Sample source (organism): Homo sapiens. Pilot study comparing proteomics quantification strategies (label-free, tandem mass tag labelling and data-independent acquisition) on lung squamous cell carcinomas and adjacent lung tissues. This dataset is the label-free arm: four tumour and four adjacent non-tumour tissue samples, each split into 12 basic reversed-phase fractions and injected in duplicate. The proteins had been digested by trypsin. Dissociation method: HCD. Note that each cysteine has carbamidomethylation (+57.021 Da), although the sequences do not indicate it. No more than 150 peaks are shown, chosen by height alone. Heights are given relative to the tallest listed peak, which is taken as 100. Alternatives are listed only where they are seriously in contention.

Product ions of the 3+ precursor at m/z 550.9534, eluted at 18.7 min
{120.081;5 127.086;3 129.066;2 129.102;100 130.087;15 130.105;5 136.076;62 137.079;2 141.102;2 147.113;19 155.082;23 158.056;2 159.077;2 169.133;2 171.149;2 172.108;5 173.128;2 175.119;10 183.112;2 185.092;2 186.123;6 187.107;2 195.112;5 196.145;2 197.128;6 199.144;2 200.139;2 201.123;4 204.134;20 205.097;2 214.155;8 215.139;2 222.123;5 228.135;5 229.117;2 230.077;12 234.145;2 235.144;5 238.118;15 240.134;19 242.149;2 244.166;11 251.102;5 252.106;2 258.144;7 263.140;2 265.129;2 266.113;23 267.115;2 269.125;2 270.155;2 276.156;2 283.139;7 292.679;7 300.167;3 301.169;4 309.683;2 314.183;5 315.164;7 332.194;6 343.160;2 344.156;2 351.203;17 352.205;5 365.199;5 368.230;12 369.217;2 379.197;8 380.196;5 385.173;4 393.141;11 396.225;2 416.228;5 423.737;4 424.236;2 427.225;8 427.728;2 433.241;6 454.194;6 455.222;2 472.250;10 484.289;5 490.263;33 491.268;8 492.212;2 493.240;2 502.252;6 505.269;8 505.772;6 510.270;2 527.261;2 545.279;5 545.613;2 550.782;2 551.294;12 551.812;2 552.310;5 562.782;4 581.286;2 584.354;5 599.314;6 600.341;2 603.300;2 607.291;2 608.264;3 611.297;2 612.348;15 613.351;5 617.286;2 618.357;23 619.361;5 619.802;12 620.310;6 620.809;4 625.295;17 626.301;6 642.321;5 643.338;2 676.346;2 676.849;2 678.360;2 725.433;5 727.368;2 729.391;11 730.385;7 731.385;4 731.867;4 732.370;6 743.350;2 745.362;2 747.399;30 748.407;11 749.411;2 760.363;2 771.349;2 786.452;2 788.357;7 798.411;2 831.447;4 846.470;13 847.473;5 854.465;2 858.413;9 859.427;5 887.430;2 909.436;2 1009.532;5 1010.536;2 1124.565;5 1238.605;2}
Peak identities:
| m/z | ion |
|---|---|
| 147.113 | y_1 |
| 204.134 | y_2 |
| 332.194 | y_3 |
| 433.241 | y_4 |
| 490.263 | y_5 |
| 618.357 | y_6 |
| 309.683 | y_6²⁺ |
| 747.399 | y_7 |
| 846.470 | y_8 |
| 423.737 | y_8²⁺ |
| 1009.532 | y_9 |
| 505.269 | y_9²⁺ |
| 1124.565 | y_10 |
| 562.782 | y_10²⁺ |
| 1238.605 | y_11 |
| 619.802 | y_11²⁺ |
| 676.346 | y_12²⁺ |
| 172.108 | b_1 |
| 300.167 | b_2 |
| 642.321 | b_5 |
| 129.102 | y_1-H2O |
| 130.087 | y_1-NH3 |
| 186.123 | y_2-H2O |
| 187.107 | y_2-NH3 |
| 314.183 | y_3-H2O |
| 315.164 | y_3-NH3 |
| 472.250 | y_5-H2O |
| 600.341 | y_6-H2O |
| 301.169 | y_6-NH3²⁺ |
| 729.391 | y_7-H2O |
| 365.199 | y_7-H2O²⁺ |
| 611.297 | y_11-NH3²⁺ |
| 731.867 | y_13-NH3²⁺ |
| 283.139 | b_2-NH3 |
| 396.225 | b_3-NH3 |
| 510.270 | b_4-NH3 |
| 625.295 | b_5-NH3 |
| 788.357 | b_6-NH3 |
| 887.430 | b_7-NH3 |
| 545.279 | parent-NH3³⁺ |
| 159.077 | int(GT) |
| 200.139 | int(IN-CO) |
| 201.123 | int(VE-CO) |
| 214.155 | int(QI-CO) |
| 228.135 | int(IN) |
| 229.117 | int(VE) |
| 230.077 | int(ND) |
| 235.144 | int(YV-CO) |
| 240.134 | int(EK-H2O) |
| 242.149 | int(QI) |
| 258.144 | int(EK) |
| 263.140 | int(YV) |
| 343.160 | int(IND) |
| 344.156 | int(GTQG) |
| 393.141 | int(NDY) |
| 492.212 | int(NDYV) |
| 136.076 | imm(Y) |
| 130.105 | y_1-H2O 13C |
| 137.079 | imm(Y) 13C |
| 424.236 | y_8²⁺ 13C |
| 491.268 | y_5 13C |
| 505.772 | y_9²⁺ 13C |
| 545.613 | parent-NH3³⁺ 13C |
| 619.361 | y_6 13C |
| 626.301 | b_5-NH3 13C |
| 676.849 | y_12²⁺ 13C |
| 732.370 | y_13-NH3²⁺ 13C |
| 748.407 | y_7 13C |
| 749.411 | y_7 13C2 |
| 847.473 | y_8 13C |
| 1010.536 | y_9 13C |
Top candidate: (carb)-KQINDYVEKGTQGK [99%]
Chemical formula: C70H115N21O25
Backbone bonds with an ion: 13 of 13
Protein match: Alpha-1-antitrypsin (SERPINA1, P01009)
Residues: 179-192
Observed mass: 1649.838 Da
Order taken from the database: none